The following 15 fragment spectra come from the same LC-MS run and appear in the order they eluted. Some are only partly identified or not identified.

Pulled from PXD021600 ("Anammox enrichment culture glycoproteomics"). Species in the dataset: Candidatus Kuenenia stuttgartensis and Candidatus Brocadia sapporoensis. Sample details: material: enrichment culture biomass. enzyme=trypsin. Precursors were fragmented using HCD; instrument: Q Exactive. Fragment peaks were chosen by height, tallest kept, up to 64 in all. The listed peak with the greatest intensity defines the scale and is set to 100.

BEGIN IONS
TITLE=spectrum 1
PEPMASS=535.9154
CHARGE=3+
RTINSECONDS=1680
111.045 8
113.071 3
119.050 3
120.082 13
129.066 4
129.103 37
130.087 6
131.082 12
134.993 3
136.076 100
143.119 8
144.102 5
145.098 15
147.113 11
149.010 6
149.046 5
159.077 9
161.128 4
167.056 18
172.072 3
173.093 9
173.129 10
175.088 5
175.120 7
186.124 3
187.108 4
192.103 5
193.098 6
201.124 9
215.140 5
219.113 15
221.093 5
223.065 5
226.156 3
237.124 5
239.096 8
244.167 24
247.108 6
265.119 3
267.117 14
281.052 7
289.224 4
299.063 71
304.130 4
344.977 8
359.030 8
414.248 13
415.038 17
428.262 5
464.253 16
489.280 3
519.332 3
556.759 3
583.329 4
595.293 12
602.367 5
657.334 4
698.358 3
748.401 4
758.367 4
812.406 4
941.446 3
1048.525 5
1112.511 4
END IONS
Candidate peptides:
- TGYTAGNENDFM[Oxidation]K[Methyl]K | 70%
Labelled peaks: 120.082 -> immonium F, 129.103 -> y1-H2O, 130.087 -> y1-NH3, 131.082 -> a2, 136.076 -> immonium Y, 147.113 -> y1, 159.077 -> b2, 289.224 -> y2, 304.130 -> b3-H2O, 519.332 -> y4-CH4SO, 556.759 -> y9²⁺, 583.329 -> y4, 698.358 -> y5, 748.401 -> y6-CH4SO, 812.406 -> y6, 941.446 -> y7, 1112.511 -> y9

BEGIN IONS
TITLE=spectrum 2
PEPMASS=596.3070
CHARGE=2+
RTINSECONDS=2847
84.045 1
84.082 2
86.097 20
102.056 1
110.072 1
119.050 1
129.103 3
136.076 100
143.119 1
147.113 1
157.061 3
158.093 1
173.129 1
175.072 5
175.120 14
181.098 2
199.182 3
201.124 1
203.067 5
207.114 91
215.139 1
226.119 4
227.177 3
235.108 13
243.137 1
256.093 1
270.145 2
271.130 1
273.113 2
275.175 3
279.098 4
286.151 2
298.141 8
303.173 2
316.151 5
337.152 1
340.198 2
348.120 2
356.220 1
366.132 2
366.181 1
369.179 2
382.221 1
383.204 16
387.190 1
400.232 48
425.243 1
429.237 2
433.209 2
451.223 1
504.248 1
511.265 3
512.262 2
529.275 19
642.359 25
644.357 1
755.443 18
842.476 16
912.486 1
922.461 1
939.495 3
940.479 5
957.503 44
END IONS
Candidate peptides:
- AYN[Deamidated]SLLEPQR | 99%
Labelled peaks: 84.045 -> immonium E-H2O, 86.097 -> immonium L/I, 102.056 -> immonium E, 136.076 -> immonium Y, 158.093 -> y1-NH3, 173.129 -> int. SL-CO, 175.072 -> int. N[Deamidated]S-CO, 175.120 -> y1, 199.182 -> int. LL-CO, 201.124 -> int. SL, 203.067 -> int. N[Deamidated]S, 207.114 -> a2, 215.139 -> int. LE-CO, 226.119 -> int. PQ, 227.177 -> int. LL, 235.108 -> b2, 243.137 -> int. LE, 279.098 -> int. YN[Deamidated], 286.151 -> y2-NH3, 298.141 -> int. N[Deamidated]SL-H2O, 316.151 -> int. N[Deamidated]SL, 348.120 -> int. YN[Deamidated]S-H2O, 356.220 -> int. LLE, 366.132 -> int. YN[Deamidated]S, 382.221 -> y3-H2O, 383.204 -> y3-NH3, 400.232 -> y3, 429.237 -> int. N[Deamidated]SLL, 511.265 -> y4-H2O, 529.275 -> y4, 642.359 -> y5, 755.443 -> y6, 842.476 -> y7, 939.495 -> y8-H2O, 940.479 -> y8-NH3, 957.503 -> y8

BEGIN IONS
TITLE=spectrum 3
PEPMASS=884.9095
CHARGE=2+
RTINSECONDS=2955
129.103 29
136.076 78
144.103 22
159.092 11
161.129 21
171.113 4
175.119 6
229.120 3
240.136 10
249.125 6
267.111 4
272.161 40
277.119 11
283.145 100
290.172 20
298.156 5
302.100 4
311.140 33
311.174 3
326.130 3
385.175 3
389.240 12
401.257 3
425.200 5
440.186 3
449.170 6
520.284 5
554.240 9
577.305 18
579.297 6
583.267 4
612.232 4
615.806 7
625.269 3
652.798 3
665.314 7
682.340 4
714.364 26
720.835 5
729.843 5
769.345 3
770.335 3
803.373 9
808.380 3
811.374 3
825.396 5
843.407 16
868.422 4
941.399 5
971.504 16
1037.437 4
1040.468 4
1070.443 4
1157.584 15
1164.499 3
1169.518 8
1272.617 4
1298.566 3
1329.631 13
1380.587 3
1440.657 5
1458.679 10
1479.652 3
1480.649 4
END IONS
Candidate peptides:
- YFEGDWKEHGMVE[Methyl]K | 60%
- YFEGDWKEHGMVEK[Methyl] | 30%
Labelled peaks for the first candidate: 129.103 -> y1-H2O, 136.076 -> immonium Y, 159.092 -> immonium W, 249.125 -> int. FE-CO, 267.111 -> int. EH, 272.161 -> y2-H2O, 277.119 -> int. FE, 283.145 -> a2, 290.172 -> y2, 302.100 -> int. EGD, 311.140 -> b2, 326.130 -> int. HGM, 389.240 -> y3, 425.200 -> int. HGMV, 440.186 -> b3, 449.170 -> int. FEGD, 520.284 -> y4, 577.305 -> y5, 579.297 -> y9²⁺, 612.232 -> b5, 625.269 -> b10²⁺, 665.314 -> y11²⁺, 714.364 -> y6, 720.835 -> y12-H2O²⁺, 729.843 -> y12²⁺, 803.373 -> y13²⁺, 825.396 -> y7-H2O, 843.407 -> y7, 971.504 -> y8, 1037.437 -> b8-H2O, 1157.584 -> y9, 1272.617 -> y10, 1329.631 -> y11, 1380.587 -> b11, 1440.657 -> y12-H2O, 1458.679 -> y12, 1479.652 -> b12, 1480.649 -> b12 isotope

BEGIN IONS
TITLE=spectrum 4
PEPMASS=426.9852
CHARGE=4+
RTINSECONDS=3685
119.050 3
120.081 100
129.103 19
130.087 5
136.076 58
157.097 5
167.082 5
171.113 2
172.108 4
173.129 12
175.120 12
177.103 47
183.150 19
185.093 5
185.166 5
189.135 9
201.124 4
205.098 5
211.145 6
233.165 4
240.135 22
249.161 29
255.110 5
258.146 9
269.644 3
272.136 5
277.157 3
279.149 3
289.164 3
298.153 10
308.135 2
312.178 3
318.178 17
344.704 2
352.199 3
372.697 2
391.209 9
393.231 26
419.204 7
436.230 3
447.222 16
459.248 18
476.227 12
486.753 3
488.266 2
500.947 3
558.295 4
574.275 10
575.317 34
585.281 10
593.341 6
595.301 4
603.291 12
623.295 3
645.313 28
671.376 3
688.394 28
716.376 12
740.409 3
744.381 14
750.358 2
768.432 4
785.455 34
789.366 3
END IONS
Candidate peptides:
- GFDRFPSLPLKEE[Methyl]R | 45%
- GFDRFPSLPLKEER[Methyl] | 40%
Labelled peaks for the first candidate: 120.081 -> immonium F, 157.097 -> int. PS-CO, 167.082 -> int. PS-H2O, 173.129 -> int. SL-CO, 175.120 -> y1, 177.103 -> a2, 183.150 -> int. LP-CO, 185.093 -> int. PS, 201.124 -> int. SL, 205.098 -> b2, 211.145 -> int. LP, 240.135 -> int. KE-H2O, 258.146 -> int. KE, 272.136 -> int. DR, 318.178 -> y2, 344.704 -> y5²⁺, 393.231 -> y6²⁺, 419.204 -> int. FDR, 447.222 -> y3, 476.227 -> b4, 488.266 -> int. RFPS, 500.947 -> y12³⁺, 558.295 -> y4-NH3, 575.317 -> y4, 595.301 -> a5, 623.295 -> b5, 671.376 -> y5-NH3, 768.432 -> y6-NH3, 785.455 -> y6, 789.366 -> b7-H2O

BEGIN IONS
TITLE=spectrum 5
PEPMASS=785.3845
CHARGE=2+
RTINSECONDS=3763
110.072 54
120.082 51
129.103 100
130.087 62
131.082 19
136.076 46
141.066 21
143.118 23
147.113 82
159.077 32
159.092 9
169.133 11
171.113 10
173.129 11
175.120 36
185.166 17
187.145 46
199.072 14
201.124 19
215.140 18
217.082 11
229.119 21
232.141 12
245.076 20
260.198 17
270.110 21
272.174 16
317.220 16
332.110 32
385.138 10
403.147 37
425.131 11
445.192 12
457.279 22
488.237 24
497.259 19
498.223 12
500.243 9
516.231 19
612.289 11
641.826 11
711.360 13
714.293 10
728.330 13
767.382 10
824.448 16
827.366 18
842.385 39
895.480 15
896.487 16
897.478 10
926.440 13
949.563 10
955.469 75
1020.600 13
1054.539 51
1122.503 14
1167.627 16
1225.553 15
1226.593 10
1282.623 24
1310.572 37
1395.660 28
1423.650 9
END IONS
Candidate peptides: no confident match

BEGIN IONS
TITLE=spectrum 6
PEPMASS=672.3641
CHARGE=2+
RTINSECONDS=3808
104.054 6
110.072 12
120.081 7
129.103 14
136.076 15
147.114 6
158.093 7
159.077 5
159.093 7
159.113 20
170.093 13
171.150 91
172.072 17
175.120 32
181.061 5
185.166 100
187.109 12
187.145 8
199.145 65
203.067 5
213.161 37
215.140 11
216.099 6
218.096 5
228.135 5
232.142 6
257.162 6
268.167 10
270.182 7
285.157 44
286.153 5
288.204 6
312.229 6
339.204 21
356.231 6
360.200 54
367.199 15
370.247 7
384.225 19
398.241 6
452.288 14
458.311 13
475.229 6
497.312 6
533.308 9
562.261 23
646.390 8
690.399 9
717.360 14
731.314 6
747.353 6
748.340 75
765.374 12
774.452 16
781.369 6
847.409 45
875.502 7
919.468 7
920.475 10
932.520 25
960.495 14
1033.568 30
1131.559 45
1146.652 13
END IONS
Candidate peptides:
- VIGNLVWSN[Deamidated]QGR | 98%
Labelled peaks: 158.093 -> y1-NH3, 159.093 -> immonium W, 172.072 -> int. GN, 175.120 -> y1, 185.166 -> a2, 203.067 -> int. SN[Deamidated], 213.161 -> b2, 228.135 -> int. NL, 232.142 -> y2, 270.182 -> b3, 285.157 -> int. IGN, 356.231 -> a4, 360.200 -> y3, 367.199 -> b4-NH3, 384.225 -> b4, 398.241 -> int. IGNL, 475.229 -> y4, 497.312 -> b5, 562.261 -> y5, 731.314 -> y6-NH3, 748.340 -> y6, 847.409 -> y7, 960.495 -> y8, 1131.559 -> y10

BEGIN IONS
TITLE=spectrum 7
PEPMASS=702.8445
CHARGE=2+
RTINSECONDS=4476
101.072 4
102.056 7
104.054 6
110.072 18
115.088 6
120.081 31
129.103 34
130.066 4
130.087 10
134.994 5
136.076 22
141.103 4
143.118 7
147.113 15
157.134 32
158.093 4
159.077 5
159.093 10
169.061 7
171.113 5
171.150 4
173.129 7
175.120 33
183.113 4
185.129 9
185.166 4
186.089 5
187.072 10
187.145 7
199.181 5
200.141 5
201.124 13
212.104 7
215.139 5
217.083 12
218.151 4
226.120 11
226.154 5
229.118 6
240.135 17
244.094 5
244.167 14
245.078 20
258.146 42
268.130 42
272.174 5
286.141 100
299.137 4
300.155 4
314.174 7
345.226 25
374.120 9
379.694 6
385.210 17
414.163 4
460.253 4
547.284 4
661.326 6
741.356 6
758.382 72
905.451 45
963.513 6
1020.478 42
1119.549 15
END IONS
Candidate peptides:
- [Formyl]-GTVVDFPNSDAVR | 75%
- GT[Formyl]VVDFPNSDAVR | 10%
Labelled peaks for the first candidate: 120.081 -> immonium F, 143.118 -> int. AV-CO, 158.093 -> y1-NH3, 159.077 -> a2, 169.061 -> b2-H2O, 171.113 -> int. AV, 173.129 -> int. TV-CO, 175.120 -> y1, 183.113 -> int. TV-H2O, 187.072 -> b2, 201.124 -> int. TV, 212.104 -> int. PN, 258.146 -> a3, 268.130 -> b3-H2O, 286.141 -> b3, 299.137 -> int. PNS, 314.174 -> int. VVD, 345.226 -> y3, 379.694 -> y7²⁺, 385.210 -> b4, 414.163 -> int. PNSD, 460.253 -> y4, 547.284 -> y5, 661.326 -> y6, 741.356 -> y7-NH3, 758.382 -> y7, 905.451 -> y8, 1020.478 -> y9, 1119.549 -> y10

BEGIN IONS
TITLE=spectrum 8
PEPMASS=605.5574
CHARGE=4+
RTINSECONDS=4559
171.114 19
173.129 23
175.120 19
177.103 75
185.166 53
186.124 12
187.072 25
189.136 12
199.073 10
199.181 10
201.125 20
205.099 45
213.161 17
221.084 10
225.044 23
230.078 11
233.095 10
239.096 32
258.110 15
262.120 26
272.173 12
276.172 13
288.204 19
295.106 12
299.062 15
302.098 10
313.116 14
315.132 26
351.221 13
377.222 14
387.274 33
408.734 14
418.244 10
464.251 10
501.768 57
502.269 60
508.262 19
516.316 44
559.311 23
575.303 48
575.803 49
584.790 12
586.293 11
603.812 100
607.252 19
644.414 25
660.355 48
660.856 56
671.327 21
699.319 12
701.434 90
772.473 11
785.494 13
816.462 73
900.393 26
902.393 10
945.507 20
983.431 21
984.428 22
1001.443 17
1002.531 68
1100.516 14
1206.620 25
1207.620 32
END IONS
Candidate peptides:
- KFTMYNDTVIGFGEDGKEVVR[Methyl] | 80%
Labelled peaks: 171.114 -> int. IG, 173.129 -> int. TV-CO, 177.103 -> int. GF-CO, 185.166 -> int. VI-CO, 186.124 -> int. GK, 187.072 -> int. GE, 189.136 -> y1, 201.125 -> int. TV, 205.099 -> int. GF, 213.161 -> int. VI, 230.078 -> int. ND, 233.095 -> int. TM, 262.120 -> int. GFG, 276.172 -> b2, 288.204 -> y2, 302.098 -> int. GED, 351.221 -> y6²⁺, 377.222 -> b3, 387.274 -> y3, 408.734 -> y7²⁺, 464.251 -> y8-H2O²⁺, 501.768 -> y9²⁺, 502.269 -> y9²⁺ isotope, 508.262 -> b4, 516.316 -> y4, 575.303 -> y10²⁺, 575.803 -> y10²⁺ isotope, 603.812 -> y11²⁺, 644.414 -> y5, 660.355 -> y12²⁺, 660.856 -> y12²⁺ isotope, 671.327 -> b5, 701.434 -> y6, 816.462 -> y7, 900.393 -> b7, 945.507 -> y8, 983.431 -> b8-H2O, 984.428 -> b8-NH3, 1001.443 -> b8, 1002.531 -> y9, 1100.516 -> b9, 1206.620 -> y11, 1207.620 -> y11 isotope

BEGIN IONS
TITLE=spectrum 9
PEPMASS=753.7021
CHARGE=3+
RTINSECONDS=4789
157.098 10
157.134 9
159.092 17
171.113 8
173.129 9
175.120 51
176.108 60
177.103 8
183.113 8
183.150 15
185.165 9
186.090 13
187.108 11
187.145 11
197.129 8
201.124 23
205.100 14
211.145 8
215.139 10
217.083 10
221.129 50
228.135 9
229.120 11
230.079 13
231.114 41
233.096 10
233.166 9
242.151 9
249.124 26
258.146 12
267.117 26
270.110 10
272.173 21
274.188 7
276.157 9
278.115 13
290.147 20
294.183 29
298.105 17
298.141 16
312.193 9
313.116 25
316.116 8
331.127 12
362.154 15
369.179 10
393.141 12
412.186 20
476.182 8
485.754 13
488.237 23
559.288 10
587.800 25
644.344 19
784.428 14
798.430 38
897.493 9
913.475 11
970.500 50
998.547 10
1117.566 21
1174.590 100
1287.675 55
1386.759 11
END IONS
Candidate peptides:
- FTMYNDTVIGFGED[Dehydrated]GKEVVR | 70%
- FTMYNDTVIGFGEDGKE[Dehydrated]VVR | 15%
Labelled peaks for the first candidate: 171.113 -> int. IG, 173.129 -> int. TV-CO, 175.120 -> y1, 177.103 -> int. GF-CO, 183.113 -> int. TV-H2O, 201.124 -> int. TV, 205.100 -> int. GF, 217.083 -> int. DT, 221.129 -> a2, 229.120 -> int. EV, 230.079 -> int. ND, 231.114 -> b2-H2O, 233.096 -> int. TM, 249.124 -> b2, 258.146 -> int. KE, 274.188 -> y2, 278.115 -> int. YN, 313.116 -> int. NDT-H2O, 331.127 -> int. NDT, 362.154 -> b3-H2O, 393.141 -> int. YND, 412.186 -> int. ED[Dehydrated]GK, 485.754 -> y9²⁺, 559.288 -> y10²⁺, 587.800 -> y11²⁺, 644.344 -> y12²⁺, 784.428 -> y7, 913.475 -> y8, 970.500 -> y9, 1117.566 -> y10, 1174.590 -> y11, 1287.675 -> y12

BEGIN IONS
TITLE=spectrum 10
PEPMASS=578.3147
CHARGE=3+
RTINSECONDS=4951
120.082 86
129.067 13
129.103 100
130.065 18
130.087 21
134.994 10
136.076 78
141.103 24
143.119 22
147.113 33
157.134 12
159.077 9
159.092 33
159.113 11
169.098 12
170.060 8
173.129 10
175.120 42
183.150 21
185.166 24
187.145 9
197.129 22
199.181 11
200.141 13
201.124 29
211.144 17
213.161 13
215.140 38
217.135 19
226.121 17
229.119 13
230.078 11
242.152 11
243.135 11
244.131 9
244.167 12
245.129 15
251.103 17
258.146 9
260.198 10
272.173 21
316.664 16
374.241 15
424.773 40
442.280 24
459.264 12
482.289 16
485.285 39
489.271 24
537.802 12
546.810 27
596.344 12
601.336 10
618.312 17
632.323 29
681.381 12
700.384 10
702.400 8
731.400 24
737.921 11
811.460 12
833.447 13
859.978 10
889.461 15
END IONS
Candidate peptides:
- RLTNM[Oxidation]LSGILEN[Deamidated]NLK | 95%
Labelled peaks: 129.103 -> y1-H2O, 130.087 -> y1-NH3, 147.113 -> y1, 260.198 -> y2, 316.664 -> b5²⁺, 374.241 -> y3, 485.285 -> b4, 489.271 -> y4, 618.312 -> y5, 632.323 -> b5, 731.400 -> y6, 889.461 -> b8

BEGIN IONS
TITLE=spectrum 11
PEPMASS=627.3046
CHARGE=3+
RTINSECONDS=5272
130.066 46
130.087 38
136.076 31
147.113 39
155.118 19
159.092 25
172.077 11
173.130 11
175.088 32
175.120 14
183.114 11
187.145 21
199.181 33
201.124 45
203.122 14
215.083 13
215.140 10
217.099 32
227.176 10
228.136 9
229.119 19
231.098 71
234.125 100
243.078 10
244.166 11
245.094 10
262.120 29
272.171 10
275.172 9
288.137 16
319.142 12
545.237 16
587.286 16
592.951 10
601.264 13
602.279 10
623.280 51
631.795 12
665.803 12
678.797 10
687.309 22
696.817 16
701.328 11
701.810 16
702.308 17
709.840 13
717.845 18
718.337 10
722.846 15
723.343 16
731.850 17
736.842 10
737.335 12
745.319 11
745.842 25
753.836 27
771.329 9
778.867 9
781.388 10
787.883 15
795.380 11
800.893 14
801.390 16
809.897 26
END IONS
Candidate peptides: unassigned

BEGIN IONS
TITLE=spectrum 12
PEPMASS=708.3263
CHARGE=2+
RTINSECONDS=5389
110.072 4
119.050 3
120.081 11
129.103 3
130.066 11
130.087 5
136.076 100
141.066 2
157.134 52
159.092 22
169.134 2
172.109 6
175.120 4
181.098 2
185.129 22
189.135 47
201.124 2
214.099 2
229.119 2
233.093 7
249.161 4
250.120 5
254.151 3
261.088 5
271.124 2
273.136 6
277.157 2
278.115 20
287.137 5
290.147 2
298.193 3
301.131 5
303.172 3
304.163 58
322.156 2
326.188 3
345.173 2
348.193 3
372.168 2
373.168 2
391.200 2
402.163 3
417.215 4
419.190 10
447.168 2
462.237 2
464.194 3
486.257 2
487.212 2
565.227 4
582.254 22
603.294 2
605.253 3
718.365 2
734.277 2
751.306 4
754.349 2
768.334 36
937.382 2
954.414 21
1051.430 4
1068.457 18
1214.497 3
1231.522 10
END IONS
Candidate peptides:
- ALYNWWYDDR[Methyl] | 85%
Labelled peaks: 136.076 -> immonium Y, 157.134 -> a2, 159.092 -> immonium W, 172.109 -> y1-NH3, 185.129 -> b2, 189.135 -> y1, 249.161 -> int. LY-CO, 250.120 -> int. YN-CO, 273.136 -> int. NW-CO, 277.157 -> int. LY, 278.115 -> int. YN, 287.137 -> y2-NH3, 301.131 -> int. NW, 304.163 -> y2, 345.173 -> int. WW-CO, 348.193 -> b3, 373.168 -> int. WW, 391.200 -> int. LYN, 402.163 -> y3-NH3, 419.190 -> y3, 462.237 -> b4, 464.194 -> int. YNW, 487.212 -> int. NWW, 565.227 -> y4-NH3, 582.254 -> y4, 751.306 -> y5-NH3, 768.334 -> y5, 937.382 -> y6-NH3, 954.414 -> y6, 1051.430 -> y7-NH3, 1068.457 -> y7, 1214.497 -> y8-NH3, 1231.522 -> y8

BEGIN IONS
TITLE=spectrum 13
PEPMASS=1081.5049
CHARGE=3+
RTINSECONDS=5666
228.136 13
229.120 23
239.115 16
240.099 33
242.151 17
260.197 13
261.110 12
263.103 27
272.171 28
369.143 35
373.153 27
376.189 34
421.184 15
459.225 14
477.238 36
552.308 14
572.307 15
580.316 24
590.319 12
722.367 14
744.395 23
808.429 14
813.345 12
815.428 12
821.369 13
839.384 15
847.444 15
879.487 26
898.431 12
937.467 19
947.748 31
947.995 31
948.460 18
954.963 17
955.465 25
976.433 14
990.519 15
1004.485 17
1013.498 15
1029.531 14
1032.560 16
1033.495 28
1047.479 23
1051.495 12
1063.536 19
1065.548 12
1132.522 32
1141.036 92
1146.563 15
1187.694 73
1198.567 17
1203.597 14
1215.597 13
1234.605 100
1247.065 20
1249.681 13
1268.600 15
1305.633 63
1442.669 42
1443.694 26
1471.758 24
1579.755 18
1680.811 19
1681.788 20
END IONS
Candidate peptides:
- TIFDLC[Carbamidomethyl]PDPGW[Dioxidation]LDTHHAPAEEVEYIER | 85%
Labelled peaks: 373.153 -> int. PGW[Dioxidation], 376.189 -> int. IFD, 459.225 -> b4-H2O, 477.238 -> b4, 572.307 -> b5-H2O, 580.316 -> y4, 590.319 -> b5, 808.429 -> y6, 898.431 -> y15²⁺, 937.467 -> y7, 954.963 -> y16²⁺, 955.465 -> y16²⁺ isotope, 1132.522 -> y19-NH3²⁺, 1141.036 -> y19²⁺, 1198.567 -> y20²⁺, 1234.605 -> y10, 1247.065 -> y21²⁺, 1305.633 -> y11, 1442.669 -> y12, 1579.755 -> y13, 1680.811 -> y14

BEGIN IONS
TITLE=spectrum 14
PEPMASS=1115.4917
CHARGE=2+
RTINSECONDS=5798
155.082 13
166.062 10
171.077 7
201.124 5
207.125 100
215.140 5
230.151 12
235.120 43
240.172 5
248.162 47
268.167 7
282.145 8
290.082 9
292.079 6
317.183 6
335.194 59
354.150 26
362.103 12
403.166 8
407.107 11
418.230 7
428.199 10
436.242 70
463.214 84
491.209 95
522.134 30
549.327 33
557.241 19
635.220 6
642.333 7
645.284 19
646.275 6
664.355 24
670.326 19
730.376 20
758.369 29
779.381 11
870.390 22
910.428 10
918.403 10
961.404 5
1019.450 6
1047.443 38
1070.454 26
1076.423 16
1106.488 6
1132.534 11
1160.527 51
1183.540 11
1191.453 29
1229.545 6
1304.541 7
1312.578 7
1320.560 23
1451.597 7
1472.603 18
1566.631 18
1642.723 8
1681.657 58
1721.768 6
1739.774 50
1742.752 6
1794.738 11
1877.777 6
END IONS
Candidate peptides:
- C[Pyro-carbamidomethyl]IPHPGIC[Carbamidomethyl]EIC[Carbamidomethyl]MDDITSTK | 70%
Labelled peaks: 155.082 -> int. PG, 207.125 -> int. PH-CO, 215.140 -> int. IT, 230.151 -> y2-H2O, 235.120 -> int. PH, 248.162 -> y2, 268.167 -> int. PGI, 290.082 -> int. C[Carbamidomethyl]E, 292.079 -> int. C[Carbamidomethyl]M, 317.183 -> y3-H2O, 335.194 -> y3, 354.150 -> b3, 362.103 -> int. MDD, 403.166 -> int. IC[Carbamidomethyl]E, 407.107 -> int. C[Carbamidomethyl]MD, 418.230 -> y4-H2O, 428.199 -> int. PGIC[Carbamidomethyl], 436.242 -> y4, 463.214 -> a4, 491.209 -> b4, 522.134 -> int. C[Carbamidomethyl]MDD, 549.327 -> y5, 557.241 -> int. PGIC[Carbamidomethyl]E, 645.284 -> b6, 664.355 -> y6, 670.326 -> int. PGIC[Carbamidomethyl]EI, 730.376 -> a7, 758.369 -> b7, 779.381 -> y7, 870.390 -> y15²⁺, 910.428 -> y8, 918.403 -> b8, 1019.450 -> a9, 1047.443 -> b9, 1070.454 -> y9, 1106.488 -> precursor-H2O²⁺, 1132.534 -> a10, 1160.527 -> b10, 1183.540 -> y10, 1312.578 -> y11, 1320.560 -> b11, 1451.597 -> b12, 1472.603 -> y12, 1566.631 -> b13, 1642.723 -> y14, 1681.657 -> b14, 1721.768 -> y15-H2O, 1739.774 -> y15, 1794.738 -> b15, 1877.777 -> b16-H2O

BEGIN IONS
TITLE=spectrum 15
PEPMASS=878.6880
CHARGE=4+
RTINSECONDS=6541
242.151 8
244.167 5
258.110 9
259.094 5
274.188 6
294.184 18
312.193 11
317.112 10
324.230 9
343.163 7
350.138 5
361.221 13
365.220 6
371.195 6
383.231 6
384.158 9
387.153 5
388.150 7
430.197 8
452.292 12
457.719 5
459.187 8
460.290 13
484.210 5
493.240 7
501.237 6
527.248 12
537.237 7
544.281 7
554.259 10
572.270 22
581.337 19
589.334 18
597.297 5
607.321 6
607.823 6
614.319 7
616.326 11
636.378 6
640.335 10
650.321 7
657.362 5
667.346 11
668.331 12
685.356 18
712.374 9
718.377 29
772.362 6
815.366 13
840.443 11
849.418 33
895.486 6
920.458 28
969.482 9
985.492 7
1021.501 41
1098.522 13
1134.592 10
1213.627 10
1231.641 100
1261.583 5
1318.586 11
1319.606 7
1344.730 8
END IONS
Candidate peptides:
- AASNDLIPILQEMQEEYGYLPLTAMEEVSVR with an M+2 precursor | 70%
- AASNDLIPILQEMQ[Deamidated]EEYGYLPLTAMEEVSVR with an M+1 precursor | 15%
- AASNDLIPILQ[Deamidated]EMQEEYGYLPLTAMEEVSVR with an M+1 precursor | 15%
Labelled peaks for the first candidate: 242.151 -> int. LQ, 258.110 -> int. QE, 259.094 -> int. EE, 274.188 -> y2, 294.184 -> int. PLT-H2O, 312.193 -> int. PLT, 317.112 -> int. SND, 324.230 -> int. LIP, 343.163 -> int. NDL, 350.138 -> int. EYG, 361.221 -> y3, 371.195 -> int. LQE, 383.231 -> int. PLTA, 384.158 -> int. YGY, 387.153 -> int. QEE, 388.150 -> int. ASND, 430.197 -> int. SNDL, 452.292 -> int. PILQ, 459.187 -> b5, 460.290 -> y4, 554.259 -> b6-H2O, 572.270 -> b6, 589.334 -> y5, 607.321 -> y11-H2O²⁺, 607.823 -> y11-H2O²⁺ isotope, 616.326 -> y11²⁺, 657.362 -> a7, 667.346 -> b7-H2O, 668.331 -> b7-NH3, 685.356 -> b7, 712.374 -> int. PILQEM, 718.377 -> y6, 849.418 -> y7, 895.486 -> b9, 920.458 -> y8, 1021.501 -> y9, 1134.592 -> y10, 1213.627 -> y11-H2O, 1231.641 -> y11, 1344.730 -> y12